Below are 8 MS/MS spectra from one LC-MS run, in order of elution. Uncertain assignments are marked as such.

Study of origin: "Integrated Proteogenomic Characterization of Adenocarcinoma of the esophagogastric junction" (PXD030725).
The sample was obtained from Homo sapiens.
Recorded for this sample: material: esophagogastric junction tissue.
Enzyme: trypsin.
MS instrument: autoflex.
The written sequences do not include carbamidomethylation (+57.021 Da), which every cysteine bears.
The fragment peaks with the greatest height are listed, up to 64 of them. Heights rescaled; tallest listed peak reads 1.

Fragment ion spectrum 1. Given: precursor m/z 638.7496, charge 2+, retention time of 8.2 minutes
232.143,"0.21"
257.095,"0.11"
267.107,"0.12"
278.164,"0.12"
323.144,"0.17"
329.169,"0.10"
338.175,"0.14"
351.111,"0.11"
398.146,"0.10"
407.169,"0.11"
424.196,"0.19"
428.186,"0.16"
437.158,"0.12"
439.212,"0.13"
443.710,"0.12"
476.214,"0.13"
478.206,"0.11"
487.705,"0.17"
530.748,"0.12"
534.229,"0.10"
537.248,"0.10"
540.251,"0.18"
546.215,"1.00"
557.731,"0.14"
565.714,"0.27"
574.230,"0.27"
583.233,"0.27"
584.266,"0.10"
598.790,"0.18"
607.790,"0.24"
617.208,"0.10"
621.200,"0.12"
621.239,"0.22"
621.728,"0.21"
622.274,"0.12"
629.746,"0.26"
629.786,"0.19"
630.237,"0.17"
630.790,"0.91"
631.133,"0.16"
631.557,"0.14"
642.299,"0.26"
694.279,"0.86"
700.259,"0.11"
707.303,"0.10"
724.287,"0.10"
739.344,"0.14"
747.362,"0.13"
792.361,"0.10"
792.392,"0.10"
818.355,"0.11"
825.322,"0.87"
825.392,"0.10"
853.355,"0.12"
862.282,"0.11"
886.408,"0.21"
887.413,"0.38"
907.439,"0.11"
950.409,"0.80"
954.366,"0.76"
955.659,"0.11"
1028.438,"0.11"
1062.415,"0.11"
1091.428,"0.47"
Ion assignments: y2+ (232.143), y4+ (478.206), y6+ (694.279), y7+ (825.322), y8+ (954.366), y9+ (1091.428), y9++ (546.215), b3+ (323.144), b5+ (583.233), p-H2O++ (629.746), p-NH3++ (630.237), int HEM (398.146)
Interpretation: GQHEMSEMDGR (0.99)
Molecular formula: C48H77N17O20S2 | Neutral mass: 1275.485 Da

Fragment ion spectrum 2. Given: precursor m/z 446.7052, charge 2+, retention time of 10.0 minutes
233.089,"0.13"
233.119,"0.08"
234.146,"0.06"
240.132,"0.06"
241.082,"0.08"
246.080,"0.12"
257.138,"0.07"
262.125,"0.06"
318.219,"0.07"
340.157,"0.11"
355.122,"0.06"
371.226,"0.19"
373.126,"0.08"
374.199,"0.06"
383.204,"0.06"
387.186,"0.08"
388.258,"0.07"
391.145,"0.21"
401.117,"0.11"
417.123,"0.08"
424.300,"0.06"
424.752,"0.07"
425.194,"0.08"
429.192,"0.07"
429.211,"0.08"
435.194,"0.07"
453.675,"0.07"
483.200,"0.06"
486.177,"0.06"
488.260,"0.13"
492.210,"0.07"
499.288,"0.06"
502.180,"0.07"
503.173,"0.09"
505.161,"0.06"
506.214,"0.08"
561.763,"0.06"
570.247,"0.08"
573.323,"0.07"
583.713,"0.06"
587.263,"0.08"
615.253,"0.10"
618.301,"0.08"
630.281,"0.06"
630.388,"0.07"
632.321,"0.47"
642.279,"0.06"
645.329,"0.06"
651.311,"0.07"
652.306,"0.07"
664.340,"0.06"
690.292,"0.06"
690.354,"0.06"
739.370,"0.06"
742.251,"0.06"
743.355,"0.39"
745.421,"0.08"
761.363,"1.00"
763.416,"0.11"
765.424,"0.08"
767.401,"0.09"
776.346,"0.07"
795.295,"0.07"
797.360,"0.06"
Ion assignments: y3+ (388.258), y5+ (632.321), y6+ (761.363), b4+ (505.161), y3-NH3+ (371.226), y4-H2O+ (499.288), y6-H2O+ (743.355), int EDEQ (502.180)
Interpretation: MEDEQLK (0.80); alternatively another sequence or form (0.20)
Neutral mass: 891.396 Da

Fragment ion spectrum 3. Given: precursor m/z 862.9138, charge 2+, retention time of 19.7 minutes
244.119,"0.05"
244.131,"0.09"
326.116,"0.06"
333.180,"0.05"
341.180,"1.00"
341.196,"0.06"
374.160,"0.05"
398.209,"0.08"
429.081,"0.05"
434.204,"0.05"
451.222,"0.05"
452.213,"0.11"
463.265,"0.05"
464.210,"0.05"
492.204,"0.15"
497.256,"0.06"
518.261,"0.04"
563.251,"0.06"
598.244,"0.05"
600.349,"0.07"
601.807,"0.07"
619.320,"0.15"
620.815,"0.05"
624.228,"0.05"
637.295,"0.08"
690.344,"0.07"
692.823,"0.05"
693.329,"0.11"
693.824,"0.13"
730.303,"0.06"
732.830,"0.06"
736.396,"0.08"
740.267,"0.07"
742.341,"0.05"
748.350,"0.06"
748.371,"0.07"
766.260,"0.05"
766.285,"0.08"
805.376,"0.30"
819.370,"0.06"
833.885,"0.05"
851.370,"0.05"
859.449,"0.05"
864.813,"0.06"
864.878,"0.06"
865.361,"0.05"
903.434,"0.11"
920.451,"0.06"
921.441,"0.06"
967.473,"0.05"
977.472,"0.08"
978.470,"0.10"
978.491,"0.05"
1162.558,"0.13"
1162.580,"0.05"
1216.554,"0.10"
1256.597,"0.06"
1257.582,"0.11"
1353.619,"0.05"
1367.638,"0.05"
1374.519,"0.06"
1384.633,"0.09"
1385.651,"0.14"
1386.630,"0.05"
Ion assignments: y6+ (748.371), y7+ (805.376), b9+ (920.451), b10+ (977.472)
Interpretation: GDGSIVYLDGDRTNSR (0.50); alternatively another sequence or form (0.50)
Neutral mass: 1723.813 Da

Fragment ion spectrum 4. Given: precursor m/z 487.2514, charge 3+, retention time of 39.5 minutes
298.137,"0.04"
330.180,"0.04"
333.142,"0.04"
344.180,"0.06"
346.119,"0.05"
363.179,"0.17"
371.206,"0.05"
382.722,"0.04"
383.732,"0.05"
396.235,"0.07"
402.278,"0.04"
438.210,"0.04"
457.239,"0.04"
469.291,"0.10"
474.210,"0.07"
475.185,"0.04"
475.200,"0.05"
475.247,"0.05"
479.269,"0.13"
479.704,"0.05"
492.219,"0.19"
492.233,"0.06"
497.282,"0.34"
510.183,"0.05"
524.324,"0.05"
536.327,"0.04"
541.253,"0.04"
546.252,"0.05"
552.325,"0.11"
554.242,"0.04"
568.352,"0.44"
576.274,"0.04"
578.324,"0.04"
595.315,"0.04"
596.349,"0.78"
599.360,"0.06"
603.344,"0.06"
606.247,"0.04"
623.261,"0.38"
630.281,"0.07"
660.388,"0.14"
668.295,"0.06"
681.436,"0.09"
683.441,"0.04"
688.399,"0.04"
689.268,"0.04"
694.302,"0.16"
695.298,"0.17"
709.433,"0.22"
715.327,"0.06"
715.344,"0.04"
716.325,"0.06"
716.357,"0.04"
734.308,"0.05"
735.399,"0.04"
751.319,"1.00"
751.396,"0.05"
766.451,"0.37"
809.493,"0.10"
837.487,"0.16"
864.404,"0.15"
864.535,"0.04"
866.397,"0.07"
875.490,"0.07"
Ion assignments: y3+ (363.179), y4+ (492.219), y5+ (623.261), y6+ (694.302), y7+ (751.319), y8+ (864.404), b4+ (396.235), b5+ (497.282), b6+ (596.349), b7+ (709.433), b8+ (766.451), b8++ (383.732), b9+ (837.487), y4-H2O+ (474.210), y4-NH3+ (475.200), b5-H2O+ (479.269), a6+ (568.352), a7+ (681.436), a9+ (809.493)
Interpretation: ARPATVLGAMEMGR (0.99)
Molecular formula: C60H106N20O18S2 | Neutral mass: 1458.732 Da

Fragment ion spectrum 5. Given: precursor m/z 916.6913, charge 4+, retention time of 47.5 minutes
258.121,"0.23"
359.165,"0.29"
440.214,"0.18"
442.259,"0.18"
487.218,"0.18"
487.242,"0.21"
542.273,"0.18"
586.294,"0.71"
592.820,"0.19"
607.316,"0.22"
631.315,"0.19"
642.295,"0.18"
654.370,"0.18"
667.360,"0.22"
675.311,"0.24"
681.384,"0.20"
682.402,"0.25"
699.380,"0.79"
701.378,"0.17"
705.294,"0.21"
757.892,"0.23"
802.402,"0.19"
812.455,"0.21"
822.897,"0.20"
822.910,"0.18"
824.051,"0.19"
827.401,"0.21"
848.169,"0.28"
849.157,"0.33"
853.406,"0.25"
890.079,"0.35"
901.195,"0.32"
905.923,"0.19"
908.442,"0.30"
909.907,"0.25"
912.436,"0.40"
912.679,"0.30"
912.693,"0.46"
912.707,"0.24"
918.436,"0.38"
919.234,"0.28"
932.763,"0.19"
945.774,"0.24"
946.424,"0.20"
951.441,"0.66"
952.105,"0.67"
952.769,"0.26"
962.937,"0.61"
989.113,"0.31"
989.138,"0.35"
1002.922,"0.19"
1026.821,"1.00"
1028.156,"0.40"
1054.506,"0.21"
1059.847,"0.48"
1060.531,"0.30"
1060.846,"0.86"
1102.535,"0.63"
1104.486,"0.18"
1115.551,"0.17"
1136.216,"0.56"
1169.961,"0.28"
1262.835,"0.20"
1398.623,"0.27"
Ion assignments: y5+ (487.242), y18++ (962.937), y18+++ (642.295), y19+++ (675.311), y27+++ (951.441), y28+++ (989.138), y29+++ (1026.821), y31+++ (1102.535), y32+++ (1136.216), b2+ (258.121), b3+ (359.165), b5+ (586.294), b6+ (699.380), b7+ (812.455), b29+++ (1059.847), y16-H2O++ (822.897), b6-H2O+ (681.384), p-NH3++++ (912.436), p-NH3++++ iso1 (912.679), p-NH3++++ iso1 (912.693)
Interpretation: AWTQVLLGQAEDKAEVDM(+15.99)DTDAPQVSHKPGGEPK (0.60); alternatively another sequence or form (0.40)
Neutral mass: 3662.736 Da

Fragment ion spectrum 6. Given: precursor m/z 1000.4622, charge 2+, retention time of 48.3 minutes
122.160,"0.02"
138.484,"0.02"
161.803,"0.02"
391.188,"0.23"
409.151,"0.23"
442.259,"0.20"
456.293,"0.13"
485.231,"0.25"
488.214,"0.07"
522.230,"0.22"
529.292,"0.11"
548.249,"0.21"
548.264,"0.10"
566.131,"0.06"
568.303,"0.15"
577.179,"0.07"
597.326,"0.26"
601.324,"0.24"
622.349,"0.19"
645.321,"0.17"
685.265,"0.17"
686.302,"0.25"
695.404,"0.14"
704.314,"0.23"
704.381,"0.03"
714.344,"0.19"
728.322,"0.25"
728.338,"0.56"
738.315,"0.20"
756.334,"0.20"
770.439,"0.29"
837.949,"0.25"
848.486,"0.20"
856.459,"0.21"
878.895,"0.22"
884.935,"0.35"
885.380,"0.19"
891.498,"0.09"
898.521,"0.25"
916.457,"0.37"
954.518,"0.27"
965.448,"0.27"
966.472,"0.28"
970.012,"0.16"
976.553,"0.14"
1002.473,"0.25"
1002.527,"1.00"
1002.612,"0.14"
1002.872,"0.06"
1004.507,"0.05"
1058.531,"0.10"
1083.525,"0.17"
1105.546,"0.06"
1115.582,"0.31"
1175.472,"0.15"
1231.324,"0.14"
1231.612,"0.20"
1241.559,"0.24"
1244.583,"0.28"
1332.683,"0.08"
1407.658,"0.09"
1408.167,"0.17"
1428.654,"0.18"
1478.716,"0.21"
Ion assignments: y5+ (529.292), y10+ (1058.531), y12+ (1244.583), y13+ (1407.658), y14+ (1478.716), b4+ (522.230), b6+ (756.334), b7+ (885.380), y7-H2O+ (695.404), b6-H2O+ (738.315), a6+ (728.338)
Interpretation: LMYNAYEGCANALTSPPK (0.90)
Molecular formula: C87H134N22O28S2 | Neutral mass: 1998.910 Da

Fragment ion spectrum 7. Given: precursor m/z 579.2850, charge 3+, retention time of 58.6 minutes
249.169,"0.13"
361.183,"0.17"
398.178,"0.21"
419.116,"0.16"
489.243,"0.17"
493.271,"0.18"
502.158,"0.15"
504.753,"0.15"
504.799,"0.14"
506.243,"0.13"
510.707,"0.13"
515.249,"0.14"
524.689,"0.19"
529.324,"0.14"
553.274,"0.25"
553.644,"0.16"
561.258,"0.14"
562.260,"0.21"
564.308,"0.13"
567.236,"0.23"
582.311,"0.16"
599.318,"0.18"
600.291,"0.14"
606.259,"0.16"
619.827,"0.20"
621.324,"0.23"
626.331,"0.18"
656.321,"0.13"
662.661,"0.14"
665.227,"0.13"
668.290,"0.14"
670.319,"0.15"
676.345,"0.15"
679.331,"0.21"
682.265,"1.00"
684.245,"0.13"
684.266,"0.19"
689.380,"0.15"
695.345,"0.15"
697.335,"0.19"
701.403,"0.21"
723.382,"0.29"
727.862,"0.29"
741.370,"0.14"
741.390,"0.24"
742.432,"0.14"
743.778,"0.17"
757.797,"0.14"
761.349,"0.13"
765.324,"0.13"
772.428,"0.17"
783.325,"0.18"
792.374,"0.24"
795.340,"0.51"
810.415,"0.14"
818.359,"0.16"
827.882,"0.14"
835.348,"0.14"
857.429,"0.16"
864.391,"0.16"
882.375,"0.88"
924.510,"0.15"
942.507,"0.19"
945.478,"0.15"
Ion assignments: y4+ (567.236), y5+ (682.265), y6+ (795.340), y6++ (398.178), y7+ (882.375), b4+ (493.271), b6+ (741.390), y5-NH3+ (665.227), b6-H2O+ (723.382)
Interpretation: LIHEFTISLDTCMR (0.90)
Molecular formula: C75H122N20O23S2 | Neutral mass: 1734.833 Da

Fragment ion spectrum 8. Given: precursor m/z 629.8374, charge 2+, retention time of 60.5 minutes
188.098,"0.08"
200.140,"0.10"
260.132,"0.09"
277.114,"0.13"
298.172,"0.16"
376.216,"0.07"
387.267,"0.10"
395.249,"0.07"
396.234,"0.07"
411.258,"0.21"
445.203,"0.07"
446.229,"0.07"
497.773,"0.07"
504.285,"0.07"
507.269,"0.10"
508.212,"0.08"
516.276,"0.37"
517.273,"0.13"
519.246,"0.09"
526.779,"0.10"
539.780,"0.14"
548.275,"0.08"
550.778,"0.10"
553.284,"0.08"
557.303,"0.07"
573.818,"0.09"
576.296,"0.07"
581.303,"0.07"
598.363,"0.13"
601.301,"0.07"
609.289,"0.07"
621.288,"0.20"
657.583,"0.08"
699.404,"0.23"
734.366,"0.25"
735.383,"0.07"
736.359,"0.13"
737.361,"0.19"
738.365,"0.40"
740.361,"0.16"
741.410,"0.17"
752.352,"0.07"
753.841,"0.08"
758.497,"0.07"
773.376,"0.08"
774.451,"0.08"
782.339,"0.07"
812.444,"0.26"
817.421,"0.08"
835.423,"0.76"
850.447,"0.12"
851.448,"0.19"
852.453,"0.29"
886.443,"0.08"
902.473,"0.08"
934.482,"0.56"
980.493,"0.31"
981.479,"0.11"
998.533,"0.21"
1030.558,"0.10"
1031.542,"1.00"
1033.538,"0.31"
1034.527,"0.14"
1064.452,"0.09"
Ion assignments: y4+ (508.212), y5+ (621.288), y6+ (734.366), y7+ (835.423), y8+ (934.482), y9+ (1031.542), y9++ (516.276), y7-H2O+ (817.421), y9-H2O++ (507.269), b9-NH3+ (980.493), a2+ (200.140), int IPVT (411.258)
Interpretation: NIPVTLIDMDK (0.99)
Molecular formula: C55H95N13O18S | Neutral mass: 1257.660 Da